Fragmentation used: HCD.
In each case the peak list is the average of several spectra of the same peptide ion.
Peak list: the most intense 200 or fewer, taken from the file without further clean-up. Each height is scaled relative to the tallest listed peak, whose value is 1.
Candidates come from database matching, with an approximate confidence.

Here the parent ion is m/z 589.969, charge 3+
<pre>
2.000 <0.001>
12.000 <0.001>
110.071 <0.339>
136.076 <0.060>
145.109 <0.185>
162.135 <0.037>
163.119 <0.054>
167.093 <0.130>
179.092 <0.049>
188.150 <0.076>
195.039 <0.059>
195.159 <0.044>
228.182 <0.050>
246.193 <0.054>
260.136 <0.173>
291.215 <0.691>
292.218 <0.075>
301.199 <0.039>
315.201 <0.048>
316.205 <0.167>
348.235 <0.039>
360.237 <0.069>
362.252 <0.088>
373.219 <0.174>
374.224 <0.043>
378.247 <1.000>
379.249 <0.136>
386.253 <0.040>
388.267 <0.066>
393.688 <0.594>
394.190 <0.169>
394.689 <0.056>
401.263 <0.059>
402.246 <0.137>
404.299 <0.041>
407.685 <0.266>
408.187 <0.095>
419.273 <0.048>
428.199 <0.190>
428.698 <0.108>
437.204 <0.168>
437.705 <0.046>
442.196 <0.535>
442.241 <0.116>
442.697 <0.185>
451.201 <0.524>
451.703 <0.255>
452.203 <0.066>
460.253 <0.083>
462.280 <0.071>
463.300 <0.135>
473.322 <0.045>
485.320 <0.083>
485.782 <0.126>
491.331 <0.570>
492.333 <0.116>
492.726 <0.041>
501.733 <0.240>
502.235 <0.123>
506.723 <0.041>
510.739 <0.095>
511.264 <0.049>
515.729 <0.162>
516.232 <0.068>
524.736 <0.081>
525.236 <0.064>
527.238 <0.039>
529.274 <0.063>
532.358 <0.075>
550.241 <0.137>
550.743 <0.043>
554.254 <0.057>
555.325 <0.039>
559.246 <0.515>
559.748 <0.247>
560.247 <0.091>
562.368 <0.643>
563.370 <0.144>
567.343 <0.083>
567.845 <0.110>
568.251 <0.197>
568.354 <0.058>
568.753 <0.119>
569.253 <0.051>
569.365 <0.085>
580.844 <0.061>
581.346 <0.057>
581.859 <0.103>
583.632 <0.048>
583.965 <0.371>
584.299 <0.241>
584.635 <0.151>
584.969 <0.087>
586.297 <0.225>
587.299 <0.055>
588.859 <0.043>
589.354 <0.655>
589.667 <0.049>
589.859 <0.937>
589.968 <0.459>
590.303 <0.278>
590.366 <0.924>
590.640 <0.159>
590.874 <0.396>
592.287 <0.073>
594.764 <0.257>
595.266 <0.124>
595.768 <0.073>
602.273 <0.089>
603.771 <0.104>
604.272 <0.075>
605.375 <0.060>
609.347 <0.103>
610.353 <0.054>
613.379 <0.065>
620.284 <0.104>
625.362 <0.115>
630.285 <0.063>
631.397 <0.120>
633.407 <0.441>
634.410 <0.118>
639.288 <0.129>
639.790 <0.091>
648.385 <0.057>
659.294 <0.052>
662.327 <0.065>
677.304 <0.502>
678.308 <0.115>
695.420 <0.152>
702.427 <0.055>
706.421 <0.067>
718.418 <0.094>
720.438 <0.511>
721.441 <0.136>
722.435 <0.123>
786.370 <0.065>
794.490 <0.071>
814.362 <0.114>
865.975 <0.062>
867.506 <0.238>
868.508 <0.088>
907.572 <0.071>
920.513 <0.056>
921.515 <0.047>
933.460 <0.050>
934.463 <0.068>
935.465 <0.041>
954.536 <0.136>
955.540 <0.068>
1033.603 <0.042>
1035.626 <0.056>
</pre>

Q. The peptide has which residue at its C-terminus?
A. Lysine (K)

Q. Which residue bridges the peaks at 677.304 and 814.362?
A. A residue mass of 137.059, that of histidine (H), matches the observed gap of 137.058.

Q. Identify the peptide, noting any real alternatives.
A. (+144.10)-DISC(+57.02)GHSFSAALSK(+144.10)
Reliability: 99%

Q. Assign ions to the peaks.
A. 110.071 imm H; 145.109 whole tag; 260.136 b1; 291.215 y1; 292.218 y1 M+1; 360.237 y2-H2O; 373.219 b2; 374.224 b2 M+1; 378.247 y2; 379.249 y2 M+1; 407.685 b6++; 408.187 b6++ M+1; 442.196 b7-H2O++; 442.241 b3-H2O; 442.697 b7-H2O++ M+1; 451.201 b7++; 451.703 b7++ M+1; 452.203 b7++ M+2; 460.253 b3; 473.322 y3-H2O; 491.331 y3; 492.333 y3 M+1; 515.729 b8-H2O++; 516.232 b8-H2O++ M+1; 524.736 b8++; 525.236 b8++ M+1; 559.246 b9-H2O++; 559.748 b9-H2O++ M+1; 560.247 b9-H2O++ M+2; 562.368 y4; 563.370 y4 M+1; 568.251 b9++; 568.753 b9++ M+1; 569.253 b9++ M+2; 583.965 prec-H2O+++; 584.299 prec-H2O+++ M+1; 584.635 prec-H2O+++ M+2; 584.969 prec-H2O+++ M+3; 589.968 prec+++; 590.303 prec+++ M+1; 590.640 prec+++ M+2; 592.287 a4; 594.764 b10-H2O++; 595.266 b10-H2O++ M+1; 595.768 b10-H2O++ M+2; 602.273 b4-H2O; 603.771 b10++; 604.272 b10++ M+1; 620.284 b4; 630.285 b11-H2O++; 633.407 y5; 634.410 y5 M+1; 639.288 b11++; 639.790 b11++ M+1; 659.294 b5-H2O; 677.304 b5; 678.308 b5 M+1; 702.427 y6-H2O; 720.438 y6; 721.441 y6 M+1; 722.435 y6 M+2; 786.370 a6; 814.362 b6; 867.506 y7; 868.508 y7 M+1; 954.536 y8; 955.540 y8 M+1

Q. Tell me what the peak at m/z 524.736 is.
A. The peak at m/z 524.736 is b8++: the first 8 residues (DISCGHSF), charge 2+.

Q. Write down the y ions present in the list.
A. y1, y2, y3, y4, y5, y6, y7 and y8.